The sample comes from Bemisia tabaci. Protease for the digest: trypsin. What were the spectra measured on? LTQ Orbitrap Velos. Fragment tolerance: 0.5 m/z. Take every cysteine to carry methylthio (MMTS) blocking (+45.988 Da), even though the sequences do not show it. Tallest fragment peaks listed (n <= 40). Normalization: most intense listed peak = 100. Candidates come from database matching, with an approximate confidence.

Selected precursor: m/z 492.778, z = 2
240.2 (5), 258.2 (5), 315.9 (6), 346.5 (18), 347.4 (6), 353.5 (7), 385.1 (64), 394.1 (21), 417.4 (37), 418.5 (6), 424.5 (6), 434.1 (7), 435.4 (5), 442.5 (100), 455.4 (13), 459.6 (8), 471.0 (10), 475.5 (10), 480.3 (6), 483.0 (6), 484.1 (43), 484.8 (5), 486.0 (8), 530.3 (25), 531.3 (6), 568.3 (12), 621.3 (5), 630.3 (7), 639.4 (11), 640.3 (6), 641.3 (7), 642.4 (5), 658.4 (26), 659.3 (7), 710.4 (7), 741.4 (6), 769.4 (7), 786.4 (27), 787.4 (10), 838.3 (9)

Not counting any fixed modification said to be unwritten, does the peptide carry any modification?
No reportable modification.

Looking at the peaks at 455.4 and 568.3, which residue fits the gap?
The residue matching the gap of 112.9 is leucine or isoleucine (L/I), residue mass 113.1.

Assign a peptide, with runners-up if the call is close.
TPQQIAAQK
Match confidence: very strong
Other candidates: none

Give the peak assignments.
346.5  y3
417.4  y4
530.3  y5
658.4  y6
786.4  y7
394.1  y7++
442.5  y8++
455.4  b4
568.3  b5
639.4  b6
710.4  b7
838.3  b8
258.2  y2-NH3
641.3  y6-NH3
769.4  y7-NH3
621.3  b6-H2O
484.1  parent-H2O++
418.5  y4 isotope
531.3  y5 isotope
659.3  y6 isotope
787.4  y7 isotope

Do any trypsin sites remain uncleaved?
None were missed.